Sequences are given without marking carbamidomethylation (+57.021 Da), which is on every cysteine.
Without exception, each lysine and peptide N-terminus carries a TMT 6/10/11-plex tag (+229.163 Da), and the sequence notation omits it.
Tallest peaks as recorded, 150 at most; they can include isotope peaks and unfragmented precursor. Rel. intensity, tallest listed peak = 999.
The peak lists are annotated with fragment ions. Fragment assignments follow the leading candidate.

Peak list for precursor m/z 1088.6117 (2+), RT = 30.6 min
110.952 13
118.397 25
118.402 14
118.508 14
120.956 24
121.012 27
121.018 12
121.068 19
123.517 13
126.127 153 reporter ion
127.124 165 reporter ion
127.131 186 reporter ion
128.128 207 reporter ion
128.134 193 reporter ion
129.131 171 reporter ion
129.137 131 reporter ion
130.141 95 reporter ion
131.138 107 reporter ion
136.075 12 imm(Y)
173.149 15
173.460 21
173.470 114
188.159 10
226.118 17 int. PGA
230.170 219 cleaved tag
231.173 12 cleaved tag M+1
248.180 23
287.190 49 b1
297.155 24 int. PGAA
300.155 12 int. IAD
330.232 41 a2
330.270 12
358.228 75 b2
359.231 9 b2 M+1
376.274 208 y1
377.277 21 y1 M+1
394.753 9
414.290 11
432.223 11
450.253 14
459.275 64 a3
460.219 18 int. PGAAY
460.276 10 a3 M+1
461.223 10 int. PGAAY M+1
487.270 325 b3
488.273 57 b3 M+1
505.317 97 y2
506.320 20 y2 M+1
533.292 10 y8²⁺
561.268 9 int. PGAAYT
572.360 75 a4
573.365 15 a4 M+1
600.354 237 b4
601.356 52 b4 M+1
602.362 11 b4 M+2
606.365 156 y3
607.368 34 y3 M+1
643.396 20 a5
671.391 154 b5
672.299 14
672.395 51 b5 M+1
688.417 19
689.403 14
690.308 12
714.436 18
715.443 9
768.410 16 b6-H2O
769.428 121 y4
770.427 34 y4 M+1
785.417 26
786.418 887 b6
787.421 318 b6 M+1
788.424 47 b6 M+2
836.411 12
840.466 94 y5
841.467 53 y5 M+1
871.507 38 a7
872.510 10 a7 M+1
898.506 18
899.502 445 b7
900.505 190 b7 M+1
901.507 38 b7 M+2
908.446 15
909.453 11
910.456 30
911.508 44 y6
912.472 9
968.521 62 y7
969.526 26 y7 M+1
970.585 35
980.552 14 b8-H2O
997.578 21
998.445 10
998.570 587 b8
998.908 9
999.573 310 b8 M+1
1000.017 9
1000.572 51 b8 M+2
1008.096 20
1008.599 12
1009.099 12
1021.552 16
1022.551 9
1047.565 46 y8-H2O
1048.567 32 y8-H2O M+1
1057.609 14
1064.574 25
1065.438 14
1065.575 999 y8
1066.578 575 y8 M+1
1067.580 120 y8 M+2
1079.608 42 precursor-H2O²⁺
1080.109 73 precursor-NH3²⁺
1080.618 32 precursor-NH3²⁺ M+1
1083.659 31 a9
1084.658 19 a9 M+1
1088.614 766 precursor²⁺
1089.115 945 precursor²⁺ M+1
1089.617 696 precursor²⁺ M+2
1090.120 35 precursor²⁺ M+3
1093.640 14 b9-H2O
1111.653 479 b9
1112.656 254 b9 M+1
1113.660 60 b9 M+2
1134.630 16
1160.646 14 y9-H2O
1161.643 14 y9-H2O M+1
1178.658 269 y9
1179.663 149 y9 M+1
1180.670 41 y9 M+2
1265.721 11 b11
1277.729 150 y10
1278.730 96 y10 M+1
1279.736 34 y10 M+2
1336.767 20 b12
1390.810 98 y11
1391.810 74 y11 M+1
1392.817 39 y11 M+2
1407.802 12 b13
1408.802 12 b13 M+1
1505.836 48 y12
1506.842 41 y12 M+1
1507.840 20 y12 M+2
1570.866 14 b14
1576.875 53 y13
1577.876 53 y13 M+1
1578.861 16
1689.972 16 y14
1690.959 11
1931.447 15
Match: GAEIADIVLPGAAYTEK, probability 99%
PTMs: only the fixed ones
Calculated monoisotopic mass: 2175.2193 Da
Bond coverage: 16 of 16
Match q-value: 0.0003
Observed mass: 2175.209 Da

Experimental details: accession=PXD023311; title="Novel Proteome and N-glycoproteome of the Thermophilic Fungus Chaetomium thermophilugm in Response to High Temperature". Sample from Thermochaetoides thermophila. Experimental condition: strain: CGMCC 3.17990; material: mycelium; medium: CCM medium; time: 3 days growth; temperature: 30, 50 and 55 °C mixed in one TMT set; fraction: 18. Digested with trypsin. Setup: Q Exactive Plus, HCD.